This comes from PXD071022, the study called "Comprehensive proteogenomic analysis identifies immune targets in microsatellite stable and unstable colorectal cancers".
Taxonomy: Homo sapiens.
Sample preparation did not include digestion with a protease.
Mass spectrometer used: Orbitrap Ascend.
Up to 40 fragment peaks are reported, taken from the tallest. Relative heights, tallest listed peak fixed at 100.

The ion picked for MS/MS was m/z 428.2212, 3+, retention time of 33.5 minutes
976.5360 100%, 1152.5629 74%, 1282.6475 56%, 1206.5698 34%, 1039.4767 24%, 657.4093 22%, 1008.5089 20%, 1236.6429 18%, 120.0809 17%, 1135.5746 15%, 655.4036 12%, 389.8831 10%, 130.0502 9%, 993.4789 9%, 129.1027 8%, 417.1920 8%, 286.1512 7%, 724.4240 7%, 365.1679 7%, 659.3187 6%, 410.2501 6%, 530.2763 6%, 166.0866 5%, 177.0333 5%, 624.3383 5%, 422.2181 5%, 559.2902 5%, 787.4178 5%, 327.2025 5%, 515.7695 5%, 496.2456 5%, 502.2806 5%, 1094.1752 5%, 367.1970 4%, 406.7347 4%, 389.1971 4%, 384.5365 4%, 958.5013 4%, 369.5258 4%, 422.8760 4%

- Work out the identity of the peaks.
  y1+ +F = 166.0866, y4+ +KDS = 496.2456, y5+ +K = 624.3383, b2+ +RE = 286.1512, b3+ +M = 417.1920, b4+ +L = 530.2763, b5+ +E = 659.3187, b6+ +K = 787.4178, b8++ +KD = 515.7695, b9++ +S = 559.2902, a3+ = 389.1971, a4+ = 502.2806, prec-H2O+++ = 422.2181, prec+ = 1282.6475, F immonium = 120.0809

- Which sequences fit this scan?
  REMLEKKDSF, almost certain

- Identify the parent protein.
  Inositol 1,4,5-trisphosphate-gated calcium channel ITPR2 (ITPR2, Q14571), residues 1679 to 1688.